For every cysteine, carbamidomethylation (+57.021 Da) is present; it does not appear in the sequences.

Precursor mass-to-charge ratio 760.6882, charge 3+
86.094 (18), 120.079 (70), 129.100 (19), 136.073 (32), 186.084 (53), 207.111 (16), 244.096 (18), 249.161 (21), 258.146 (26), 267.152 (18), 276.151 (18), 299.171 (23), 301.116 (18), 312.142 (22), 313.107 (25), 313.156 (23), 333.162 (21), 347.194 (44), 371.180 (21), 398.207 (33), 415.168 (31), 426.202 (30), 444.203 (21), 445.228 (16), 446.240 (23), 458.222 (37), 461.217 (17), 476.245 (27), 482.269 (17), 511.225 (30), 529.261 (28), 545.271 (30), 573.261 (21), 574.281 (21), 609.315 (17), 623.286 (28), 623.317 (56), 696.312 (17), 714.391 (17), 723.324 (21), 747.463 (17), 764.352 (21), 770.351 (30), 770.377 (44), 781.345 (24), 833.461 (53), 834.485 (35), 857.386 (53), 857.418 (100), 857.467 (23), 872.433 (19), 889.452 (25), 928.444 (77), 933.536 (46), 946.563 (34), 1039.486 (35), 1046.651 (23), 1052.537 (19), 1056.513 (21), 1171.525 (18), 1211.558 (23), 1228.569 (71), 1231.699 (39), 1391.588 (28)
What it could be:
#1 GGESIFGQLYGDQASFFEAEK, probability 0.99
Formula: C103H146N24O35
Theoretical neutral mass: 2279.0382 Da
Precursor error: +2.0 ppm
Intensity explained: 42%
Bonds covered: 11 of 20
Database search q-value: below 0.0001
Protein: Peptidyl-prolyl cis-trans isomerase-like 4 (PPIL4, Q8WUA2)
Location: 62-82
Measured neutral mass: 2279.043 Da
Order not fixed by the main ion series: G1-E3, S4-I5, F6-L9, F16-E18, E20-K21
Peak labels:
857.418 → y7
928.444 → y8
1228.569 → y11
120.079 → Imm-F
770.377 → y6
347.194 → y3
458.222 → y4-H2O
1039.486 → y9-NH3
426.202 → b5-H2O
1391.588 → y12
258.146 → y2-H2O
889.452 → b9
299.171 → int(GQL)
446.240 → int(IFGQ)
444.203 → b5
1056.513 → y9
573.261 → b6-H2O
86.094 → Imm-L/I
244.096 → b3
276.151 → y2
301.116 → int(GDQ)
1171.525 → y10
696.312 → y12²⁺

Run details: The sample material stems from Homo sapiens. Sample conditions: material: induced pluripotent stem cells; strain: 32R1-P32. Enzymatic digestion was performed using trypsin. MS/MS acquired on TripleTOF 5600.